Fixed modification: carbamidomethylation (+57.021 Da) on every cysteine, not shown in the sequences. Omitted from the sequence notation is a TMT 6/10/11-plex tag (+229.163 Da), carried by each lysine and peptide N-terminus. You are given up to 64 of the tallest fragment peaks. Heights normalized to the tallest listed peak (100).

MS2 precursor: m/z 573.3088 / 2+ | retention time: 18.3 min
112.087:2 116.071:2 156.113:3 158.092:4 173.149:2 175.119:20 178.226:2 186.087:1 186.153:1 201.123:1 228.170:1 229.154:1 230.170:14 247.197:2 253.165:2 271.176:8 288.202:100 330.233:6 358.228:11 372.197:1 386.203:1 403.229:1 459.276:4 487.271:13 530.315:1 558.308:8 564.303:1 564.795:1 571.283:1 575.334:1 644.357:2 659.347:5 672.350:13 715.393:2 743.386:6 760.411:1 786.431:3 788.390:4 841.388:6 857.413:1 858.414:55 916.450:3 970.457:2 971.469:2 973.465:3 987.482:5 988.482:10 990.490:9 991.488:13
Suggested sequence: QEANADLR (almost certain, 99%)
Elemental formula: C44[13C]4H81N14[15N]O17
Precursor mass error: -0.8 ppm
Explained intensity: 81%
Measured neutral mass: 1144.603 Da
Order not fixed by the main ion series: none
Peak identities:
* 288.202 = y(2)
* 858.414 = b(6)
* 175.119 = y(1)
* 230.170 = whole tag
* 672.350 = b(4)
* 487.271 = b(2)
* 358.228 = b(1)
* 558.308 = b(3)
* 271.176 = y(2)-NH3
* 330.233 = a(1)
* 743.386 = b(5)
* 841.388 = b(6)-NH3
* 659.347 = y(6)
* 158.092 = y(1)-NH3
* 788.390 = y(7)
* 459.276 = a(2)
* 715.393 = a(5)
* 644.357 = a(4)
* 112.087 = imm. R-NH3
* 186.087 = AN internal
* 530.315 = a(3)
* 564.795 = prec-NH3 2+
* 564.303 = prec-H2O 2+
* 386.203 = y(3)-NH3
* 403.229 = y(3)
* 571.283 = y(5)-NH3

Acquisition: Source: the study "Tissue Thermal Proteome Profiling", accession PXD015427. Source species: Rattus norvegicus. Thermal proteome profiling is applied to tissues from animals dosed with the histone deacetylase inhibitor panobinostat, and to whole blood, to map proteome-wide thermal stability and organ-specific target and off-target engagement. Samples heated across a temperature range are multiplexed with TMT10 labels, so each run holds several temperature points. Enzymatic digestion was performed using trypsin. Instrument = Q Exactive; fragmentation = HCD.